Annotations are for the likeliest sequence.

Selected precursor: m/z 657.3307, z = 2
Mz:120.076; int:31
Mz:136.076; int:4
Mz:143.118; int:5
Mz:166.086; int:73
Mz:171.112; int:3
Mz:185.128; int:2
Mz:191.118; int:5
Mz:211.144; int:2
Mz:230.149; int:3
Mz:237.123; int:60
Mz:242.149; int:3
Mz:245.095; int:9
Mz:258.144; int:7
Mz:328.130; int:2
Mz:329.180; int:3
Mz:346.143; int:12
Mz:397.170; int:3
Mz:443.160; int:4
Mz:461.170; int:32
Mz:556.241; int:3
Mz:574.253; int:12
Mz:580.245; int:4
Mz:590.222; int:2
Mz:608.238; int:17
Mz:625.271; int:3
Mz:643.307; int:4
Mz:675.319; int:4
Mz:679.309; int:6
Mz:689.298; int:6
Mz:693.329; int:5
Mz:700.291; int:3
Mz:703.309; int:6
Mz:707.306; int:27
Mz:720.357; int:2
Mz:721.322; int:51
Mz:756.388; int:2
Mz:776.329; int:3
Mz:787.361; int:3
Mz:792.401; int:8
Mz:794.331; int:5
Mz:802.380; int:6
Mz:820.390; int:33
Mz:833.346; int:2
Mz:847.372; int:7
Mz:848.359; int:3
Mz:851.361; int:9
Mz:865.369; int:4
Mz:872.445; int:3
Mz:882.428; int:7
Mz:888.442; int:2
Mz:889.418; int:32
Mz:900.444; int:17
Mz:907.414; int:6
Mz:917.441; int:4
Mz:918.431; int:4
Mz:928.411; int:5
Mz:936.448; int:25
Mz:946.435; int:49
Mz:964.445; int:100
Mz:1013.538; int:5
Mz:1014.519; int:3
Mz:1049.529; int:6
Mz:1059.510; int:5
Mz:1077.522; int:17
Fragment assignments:
| m/z | ion |
|---|---|
| 964.445 | b9 |
| 166.086 | y1 |
| 237.123 | y2 |
| 721.322 | b6 |
| 946.435 | b9-H2O |
| 820.390 | b7 |
| 461.170 | int PM(ox)TD |
| 889.418 | b8-H2O |
| 707.306 | int PM(ox)TDFV |
| 936.448 | a9 |
| 608.238 | int PM(ox)TDF |
| 900.444 | b9-CH4SO |
| 1077.522 | b10 |
| 346.143 | int PM(ox)T |
| 574.253 | b5 |
| 245.095 | int PM(ox) |
| 258.144 | int SGI |
| 1049.529 | a10 |
| 907.414 | b8 |
| 703.309 | b6-H2O |
| 802.380 | b7-H2O |
| 693.329 | a6 |
| 143.118 | int GI-CO |
| 1059.510 | b10-H2O |
| 329.180 | int SGIA |
| 242.149 | int GIA |
| 556.241 | b5-H2O |
| 171.112 | int GI |
| 185.128 | int IA |
| 211.144 | b2 |
| 328.130 | int PM(ox)T-H2O |
| 756.388 | b7-CH4SO |
Sequences that fit:
1. LPM(ox)TDFVSGIAF	secure
Modifications: oxidation on M3
Calculated monoisotopic mass: 1312.6373 Da
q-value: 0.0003
Protein: Protein aurora borealis (BORA, Q6PGQ7)
Residues: 457-468
Species: Homo sapiens

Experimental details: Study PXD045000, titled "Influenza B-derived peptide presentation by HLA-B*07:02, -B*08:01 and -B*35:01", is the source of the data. Biological source: Homo sapiens. Sample details: strain: C1R.B*35:01; material: B-lymphoblastoid cells; genotype: transfected with HLA-B*35:01; treatment: uninfected; extract: HLA class I peptides immunopurified with W6/32 antibody; fraction: pool 8. Protease: none. For these measurements the instrument was Q Exactive.